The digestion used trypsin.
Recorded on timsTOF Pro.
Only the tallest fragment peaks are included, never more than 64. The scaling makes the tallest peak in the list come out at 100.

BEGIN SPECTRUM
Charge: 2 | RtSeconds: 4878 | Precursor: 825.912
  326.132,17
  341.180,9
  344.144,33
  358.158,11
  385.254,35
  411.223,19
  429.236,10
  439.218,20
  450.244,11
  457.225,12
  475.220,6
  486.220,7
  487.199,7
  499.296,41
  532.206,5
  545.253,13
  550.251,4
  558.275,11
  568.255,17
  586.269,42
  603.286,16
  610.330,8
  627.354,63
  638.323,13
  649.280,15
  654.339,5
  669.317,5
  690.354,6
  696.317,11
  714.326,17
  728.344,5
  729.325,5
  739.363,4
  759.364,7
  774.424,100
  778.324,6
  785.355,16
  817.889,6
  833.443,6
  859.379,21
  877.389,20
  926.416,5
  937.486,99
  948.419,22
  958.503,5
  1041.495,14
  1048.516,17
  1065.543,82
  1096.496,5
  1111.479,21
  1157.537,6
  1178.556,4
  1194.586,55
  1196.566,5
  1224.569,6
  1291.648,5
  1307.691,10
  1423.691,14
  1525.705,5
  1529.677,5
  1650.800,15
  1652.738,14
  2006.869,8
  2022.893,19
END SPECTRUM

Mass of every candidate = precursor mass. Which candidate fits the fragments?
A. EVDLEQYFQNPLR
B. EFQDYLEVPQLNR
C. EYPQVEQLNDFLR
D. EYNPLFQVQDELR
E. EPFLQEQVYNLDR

EVDLEQYFQNPLR (A).

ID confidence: 99%
Annotated peaks: 385.254 is y(3), 499.296 is y(4), 627.354 is y(5), 774.424 is y(6), 937.486 is y(7), 1065.543 is y(8), 1194.586 is y(9), 654.339 is y(10)++, 344.144 is b(3), 457.225 is b(4), 586.269 is b(5), 714.326 is b(6), 877.389 is b(7), 610.330 is y(5)-NH3, 1048.516 is y(8)-NH3, 326.132 is b(3)-H2O, 439.218 is b(4)-H2O, 568.255 is b(5)-H2O, 696.317 is b(6)-H2O, 859.379 is b(7)-H2O, 558.275 is a(5), 1650.800 is prec, 358.158 is int DLE, 486.220 is int DLEQ